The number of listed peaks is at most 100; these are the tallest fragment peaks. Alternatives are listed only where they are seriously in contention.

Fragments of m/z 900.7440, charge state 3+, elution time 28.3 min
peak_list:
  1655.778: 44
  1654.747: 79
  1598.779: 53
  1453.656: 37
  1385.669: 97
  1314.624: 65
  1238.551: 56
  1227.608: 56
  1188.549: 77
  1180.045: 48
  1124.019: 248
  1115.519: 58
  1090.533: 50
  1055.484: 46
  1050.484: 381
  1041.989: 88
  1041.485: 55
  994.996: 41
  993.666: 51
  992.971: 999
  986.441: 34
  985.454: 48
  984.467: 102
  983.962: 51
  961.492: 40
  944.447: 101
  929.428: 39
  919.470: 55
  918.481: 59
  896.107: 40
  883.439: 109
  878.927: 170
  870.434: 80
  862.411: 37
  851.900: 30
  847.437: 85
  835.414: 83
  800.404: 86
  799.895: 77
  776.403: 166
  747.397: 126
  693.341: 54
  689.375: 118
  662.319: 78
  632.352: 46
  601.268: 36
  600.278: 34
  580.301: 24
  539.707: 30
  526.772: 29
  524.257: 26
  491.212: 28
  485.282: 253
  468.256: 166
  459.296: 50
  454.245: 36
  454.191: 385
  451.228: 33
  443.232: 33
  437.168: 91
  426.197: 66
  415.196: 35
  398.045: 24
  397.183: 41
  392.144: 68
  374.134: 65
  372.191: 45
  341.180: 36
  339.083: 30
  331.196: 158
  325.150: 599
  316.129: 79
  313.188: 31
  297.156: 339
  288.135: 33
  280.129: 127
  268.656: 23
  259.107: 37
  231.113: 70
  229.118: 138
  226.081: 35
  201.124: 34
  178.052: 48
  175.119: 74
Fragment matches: {"internal VE-28": 201.124, "b2": 226.081, "internal VE": 229.118, "a3": 297.156, "y3-18": 313.188, "internal PMS": 316.129, "b3": 325.150, "y3": 331.196, "internal EFD-18": 374.134, "internal EFD": 392.144, "a4": 426.197, "b4-17": 437.168, "b4": 454.191, "y4": 459.296, "internal VEFD": 491.212, "internal PMSANV": 600.278, "b5": 601.268, "y13^2": 693.341, "y7": 747.397, "y15^2": 799.895, "y16^2": 835.414, "y8": 862.411, "y17^2": 878.927, "y18^2": 944.447, "y9": 961.492, "y19-18^2": 983.962, "y19-17^2": 984.467, "y19^2": 992.971, "y20-18^2": 1041.485, "y20-18^2 isotope": 1041.989, "y20^2": 1050.484, "y10": 1090.533, "y21-17^2": 1115.519, "y21^2": 1124.019, "y22-17^2": 1180.045, "y22^2": 1188.549, "y11": 1227.608, "y12": 1314.624, "y13": 1385.669, "y15": 1598.779}
Assignment: (-17.03)-QNVEFDPMSANVASHEVDSSNKPSK
Confidence: firm, 99%
Formula: C113H174N32O43S
Calculated monoisotopic mass: 2699.2133 Da
Error: -1.2 ppm
Matched intensity: 67%
Backbone bonds with an ion: 18 of 24
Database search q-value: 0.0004

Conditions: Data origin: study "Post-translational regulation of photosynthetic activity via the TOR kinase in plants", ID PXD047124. Taxonomy: Nicotiana benthamiana. Conditions of this sample: material: leaf; treatment: AZD-8055 (TOR inhibitor); dose: 10 µM. The digestion used trypsin. Acquisition: HCD on Q Exactive.